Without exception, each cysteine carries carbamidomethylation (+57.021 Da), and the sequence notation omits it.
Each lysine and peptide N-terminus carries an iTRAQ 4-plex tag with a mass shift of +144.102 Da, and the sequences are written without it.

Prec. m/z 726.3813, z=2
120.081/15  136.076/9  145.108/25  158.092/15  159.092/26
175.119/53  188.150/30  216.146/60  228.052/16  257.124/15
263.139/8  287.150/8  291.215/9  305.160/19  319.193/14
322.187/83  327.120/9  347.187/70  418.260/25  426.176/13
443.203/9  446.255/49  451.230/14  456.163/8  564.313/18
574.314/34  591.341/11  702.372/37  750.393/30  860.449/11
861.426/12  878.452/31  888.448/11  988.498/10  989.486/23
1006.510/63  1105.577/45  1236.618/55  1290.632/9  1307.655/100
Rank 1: AMVQQWLEFR
Certainty: 99%
Alternative assignments: n/a
Mods: only the fixed ones; Share of listed intensity explained: 82%; Backbone bonds with an ion: 9 of 9; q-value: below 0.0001
Explained peaks: 120.081 is imm(F) | 145.108 is whole tag | 158.092 is y1-17 | 159.092 is imm(W) | 175.119 is y1 | 188.150 is a1 | 216.146 is b1 | 257.124 is internal QQ | 305.160 is y2-17 | 319.193 is a2 | 322.187 is y2 | 347.187 is b2 | 418.260 is a3 | 443.203 is internal QQW | 446.255 is b3 | 451.230 is y3 | 564.313 is y4 | 574.314 is b4 | 702.372 is b5 | 750.393 is y5 | 860.449 is y6-18 | 861.426 is y6-17 | 878.452 is y6 | 888.448 is b6 | 988.498 is y7-18 | 989.486 is y7-17 | 1006.510 is y7 | 1105.577 is y8 | 1236.618 is y9

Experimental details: Organism of origin: Mus musculus. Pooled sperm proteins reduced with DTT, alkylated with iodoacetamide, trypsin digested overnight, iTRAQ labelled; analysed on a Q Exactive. Sample conditions: material: sperm; itraq mix: Cmtm4 knockout and wild type. For digestion, trypsin was used. Spectra were acquired on Q Exactive.